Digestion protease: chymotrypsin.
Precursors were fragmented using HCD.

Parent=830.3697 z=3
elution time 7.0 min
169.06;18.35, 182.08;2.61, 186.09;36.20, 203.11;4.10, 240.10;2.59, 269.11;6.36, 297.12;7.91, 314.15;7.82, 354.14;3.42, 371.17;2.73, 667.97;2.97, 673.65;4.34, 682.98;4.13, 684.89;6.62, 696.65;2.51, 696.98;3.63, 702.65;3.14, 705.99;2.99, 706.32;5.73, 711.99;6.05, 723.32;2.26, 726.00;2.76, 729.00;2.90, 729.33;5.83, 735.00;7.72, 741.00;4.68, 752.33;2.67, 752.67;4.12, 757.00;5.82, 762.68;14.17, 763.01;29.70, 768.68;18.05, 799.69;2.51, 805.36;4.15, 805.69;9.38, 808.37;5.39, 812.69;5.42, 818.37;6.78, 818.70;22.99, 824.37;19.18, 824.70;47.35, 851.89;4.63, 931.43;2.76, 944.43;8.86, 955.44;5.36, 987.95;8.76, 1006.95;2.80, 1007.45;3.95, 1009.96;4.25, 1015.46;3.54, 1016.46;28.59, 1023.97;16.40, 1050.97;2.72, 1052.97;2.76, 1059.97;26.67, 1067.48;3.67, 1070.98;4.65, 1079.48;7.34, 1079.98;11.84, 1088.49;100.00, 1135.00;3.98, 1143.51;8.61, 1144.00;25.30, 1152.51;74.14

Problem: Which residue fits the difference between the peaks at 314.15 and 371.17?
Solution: The difference is 57.02, which corresponds to glycine (G), residue mass 57.02.

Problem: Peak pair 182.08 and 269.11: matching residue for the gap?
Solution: Observed 87.03, residue mass 87.03, matched to serine (S).

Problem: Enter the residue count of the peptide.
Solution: Residues: 26.

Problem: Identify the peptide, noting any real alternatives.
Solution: GQQGSGSGQSPSRGRHGSGSGHSSSY
Probability correct: 99%
Could also be: nothing close

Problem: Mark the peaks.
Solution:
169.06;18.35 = b2-17, 182.08;2.61 = y1, 186.09;36.20 = b2, 203.11;4.10 = unassigned, 240.10;2.59 = unassigned, 269.11;6.36 = y2, 297.12;7.91 = b3-17, 314.15;7.82 = b3, 354.14;3.42 = b4-17, 371.17;2.73 = b4, 667.97;2.97 = unassigned, 673.65;4.34 = unassigned, 682.98;4.13 = unassigned, 684.89;6.62 = unassigned, 696.65;2.51 = unassigned, 696.98;3.63 = unassigned, 702.65;3.14 = unassigned, 705.99;2.99 = unassigned, 706.32;5.73 = unassigned, 711.99;6.05 = unassigned, 723.32;2.26 = unassigned, 726.00;2.76 = y23^3+, 729.00;2.90 = unassigned, 729.33;5.83 = unassigned, 735.00;7.72 = unassigned, 741.00;4.68 = unassigned, 752.33;2.67 = unassigned, 752.67;4.12 = unassigned, 757.00;5.82 = unassigned, 762.68;14.17 = unassigned, 763.01;29.70 = unassigned, 768.68;18.05 = y24^3+, 799.69;2.51 = unassigned, 805.36;4.15 = unassigned, 805.69;9.38 = unassigned, 808.37;5.39 = y16^2+, 812.69;5.42 = unassigned, 818.37;6.78 = unassigned, 818.70;22.99 = unassigned, 824.37;19.18 = parent-18^3+, 824.70;47.35 = parent-17^3+, 851.89;4.63 = y17^2+, 931.43;2.76 = unassigned, 944.43;8.86 = y19^2+, 955.44;5.36 = b21^2+, 987.95;8.76 = y20^2+, 1006.95;2.80 = unassigned, 1007.45;3.95 = y21-18^2+, 1009.96;4.25 = unassigned, 1015.46;3.54 = b22-17^2+, 1016.46;28.59 = y21^2+, 1023.97;16.40 = b22^2+, 1050.97;2.72 = y22-18^2+, 1052.97;2.76 = unassigned, 1059.97;26.67 = y22^2+, 1067.48;3.67 = b23^2+, 1070.98;4.65 = unassigned, 1079.48;7.34 = y23-18^2+, 1079.98;11.84 = y23-17^2+, 1088.49;100.00 = y23^2+, 1135.00;3.98 = unassigned, 1143.51;8.61 = y24-18^2+, 1144.00;25.30 = y24-17^2+, 1152.51;74.14 = y24^2+